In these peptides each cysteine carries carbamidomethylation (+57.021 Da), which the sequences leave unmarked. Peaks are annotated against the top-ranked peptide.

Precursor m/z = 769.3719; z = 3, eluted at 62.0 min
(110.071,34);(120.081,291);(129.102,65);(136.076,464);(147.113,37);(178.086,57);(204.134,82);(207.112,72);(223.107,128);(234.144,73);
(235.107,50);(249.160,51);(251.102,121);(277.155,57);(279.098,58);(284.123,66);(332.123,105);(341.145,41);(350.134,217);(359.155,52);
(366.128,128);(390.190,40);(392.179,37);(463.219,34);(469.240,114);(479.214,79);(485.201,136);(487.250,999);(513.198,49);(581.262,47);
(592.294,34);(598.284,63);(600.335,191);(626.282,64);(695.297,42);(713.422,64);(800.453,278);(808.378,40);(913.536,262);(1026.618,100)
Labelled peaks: [(147.11, "y1"), (234.14, "y2"), (251.10, "b2"), (129.10, "y1-H2O"), (223.11, "a2"), (366.13, "internal SDY"), (463.22, "internal YAVE"), (513.20, "internal SDYF"), (110.07, "imm(H)"), (120.08, "imm(F)"), (136.08, "imm(Y)")]
Candidate: YSSDYFDQLHQYAVELISK
Confidence in the match: toss-up, 60%
Other contenders: anything else (toss-up, 40%)
Observed mass: 2305.094 Da

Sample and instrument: The protein sample was treated with trypsin for digestion. Fragment spectra were generated by HCD and measured on Q Exactive.